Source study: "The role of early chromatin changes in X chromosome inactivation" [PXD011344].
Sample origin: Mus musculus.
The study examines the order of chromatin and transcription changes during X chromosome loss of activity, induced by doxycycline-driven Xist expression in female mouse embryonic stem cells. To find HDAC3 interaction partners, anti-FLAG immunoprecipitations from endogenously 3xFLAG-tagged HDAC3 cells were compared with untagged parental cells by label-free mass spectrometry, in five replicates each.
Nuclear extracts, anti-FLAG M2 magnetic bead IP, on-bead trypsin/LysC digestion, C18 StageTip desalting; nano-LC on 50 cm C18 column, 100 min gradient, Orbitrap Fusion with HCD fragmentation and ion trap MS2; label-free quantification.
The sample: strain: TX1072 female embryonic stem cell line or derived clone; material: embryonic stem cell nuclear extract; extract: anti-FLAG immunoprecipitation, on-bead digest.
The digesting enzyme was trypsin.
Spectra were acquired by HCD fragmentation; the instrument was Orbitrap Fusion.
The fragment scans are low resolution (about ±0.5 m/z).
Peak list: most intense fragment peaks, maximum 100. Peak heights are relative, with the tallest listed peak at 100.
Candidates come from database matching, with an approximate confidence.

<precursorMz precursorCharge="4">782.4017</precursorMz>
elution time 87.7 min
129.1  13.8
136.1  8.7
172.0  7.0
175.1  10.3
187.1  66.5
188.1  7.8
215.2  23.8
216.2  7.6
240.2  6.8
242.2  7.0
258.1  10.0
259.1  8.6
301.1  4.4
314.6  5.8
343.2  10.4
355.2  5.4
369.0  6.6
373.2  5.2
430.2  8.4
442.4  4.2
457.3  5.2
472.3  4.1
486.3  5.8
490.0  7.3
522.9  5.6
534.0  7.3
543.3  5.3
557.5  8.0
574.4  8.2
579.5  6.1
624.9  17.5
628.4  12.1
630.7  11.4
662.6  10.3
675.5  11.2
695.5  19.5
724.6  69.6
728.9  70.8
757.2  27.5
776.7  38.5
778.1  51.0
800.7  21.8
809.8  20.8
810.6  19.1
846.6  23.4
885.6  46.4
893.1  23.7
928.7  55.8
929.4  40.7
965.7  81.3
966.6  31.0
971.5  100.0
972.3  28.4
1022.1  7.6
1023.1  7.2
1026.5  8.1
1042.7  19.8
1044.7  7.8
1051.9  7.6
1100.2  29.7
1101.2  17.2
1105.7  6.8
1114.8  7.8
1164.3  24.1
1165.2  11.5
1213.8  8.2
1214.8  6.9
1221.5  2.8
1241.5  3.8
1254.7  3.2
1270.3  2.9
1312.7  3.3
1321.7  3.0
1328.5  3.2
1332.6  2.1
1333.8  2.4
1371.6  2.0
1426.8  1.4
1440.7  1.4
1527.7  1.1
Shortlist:
  TLQEDLVKDVLSNAHIQNELEREFER at M+1 | fair, 80%
Interpreted peaks:
y1: 175.1
a2: 187.1
b2: 215.2
b3: 343.2
b4: 472.3
y7²⁺: 490.0
y15³⁺: 624.9
y16³⁺ or b12-H2O²⁺: 662.6
y10²⁺: 675.5
y17³⁺: 695.5
y19³⁺: 776.7
parent-H2O⁴⁺: 778.1
y12²⁺: 800.7
y20³⁺: 809.8
y22³⁺: 885.6
y14²⁺: 893.1
y23³⁺: 928.7
y24³⁺: 971.5
y17²⁺ or b9: 1042.7
y18²⁺: 1100.2
y19²⁺: 1164.3
y20²⁺: 1213.8
y9: 1221.5
b11: 1254.7
y21²⁺: 1270.3
y10-NH3: 1332.6